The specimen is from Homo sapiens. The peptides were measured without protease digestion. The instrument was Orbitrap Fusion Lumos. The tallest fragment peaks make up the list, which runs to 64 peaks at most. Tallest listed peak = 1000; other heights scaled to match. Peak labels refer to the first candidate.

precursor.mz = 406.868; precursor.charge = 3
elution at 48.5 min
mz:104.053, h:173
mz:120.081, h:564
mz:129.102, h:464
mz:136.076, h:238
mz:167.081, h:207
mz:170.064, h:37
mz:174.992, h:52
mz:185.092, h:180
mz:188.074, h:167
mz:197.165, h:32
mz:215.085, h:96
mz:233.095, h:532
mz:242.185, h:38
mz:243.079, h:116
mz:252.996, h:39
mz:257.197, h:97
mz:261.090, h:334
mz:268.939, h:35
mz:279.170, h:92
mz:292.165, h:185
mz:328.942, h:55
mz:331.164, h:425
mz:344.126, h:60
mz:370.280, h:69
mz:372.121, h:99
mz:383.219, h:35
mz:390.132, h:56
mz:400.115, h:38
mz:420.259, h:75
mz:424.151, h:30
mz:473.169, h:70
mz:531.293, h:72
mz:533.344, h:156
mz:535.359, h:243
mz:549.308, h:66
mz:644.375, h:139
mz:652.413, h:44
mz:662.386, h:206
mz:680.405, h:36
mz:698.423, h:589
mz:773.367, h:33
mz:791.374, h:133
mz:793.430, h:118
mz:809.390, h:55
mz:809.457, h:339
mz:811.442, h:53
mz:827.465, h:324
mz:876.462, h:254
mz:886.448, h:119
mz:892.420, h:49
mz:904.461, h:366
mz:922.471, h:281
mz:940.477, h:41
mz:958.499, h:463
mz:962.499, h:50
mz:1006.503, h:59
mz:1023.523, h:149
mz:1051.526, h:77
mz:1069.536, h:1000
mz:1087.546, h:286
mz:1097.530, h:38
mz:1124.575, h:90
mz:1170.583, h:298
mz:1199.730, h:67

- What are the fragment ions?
  104.053 imm. M, 120.081 imm. F, 136.076 imm. Y, 233.095 a2, 242.185 int KL, 243.079 b2-H2O, 257.197 int KK, 261.090 b2, 279.170 y2, 292.165 int YK, 370.280 int KKL, 372.121 int EME-H2O, 390.132 int EME, 420.259 int YKK, 424.151 int MEY, 533.344 int YKKL, 535.359 y4, 698.423 y5, 809.457 y6-H2O, 827.465 y6, 958.499 y7, 1069.536 y8-H2O, 1087.546 y8

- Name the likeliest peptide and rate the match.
  * MEMEYKKLF (0.99)

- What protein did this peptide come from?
  E3 ubiquitin-protein ligase UBR1 (UBR1, Q8IWV7), residues 380 to 388.

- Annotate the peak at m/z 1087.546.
  m/z 1087.546: y8, the last 8 residues (EMEYKKLF), charge 1+.

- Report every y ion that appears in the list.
  y2, y4, y5, y6, y7 and y8.

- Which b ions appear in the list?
  b2.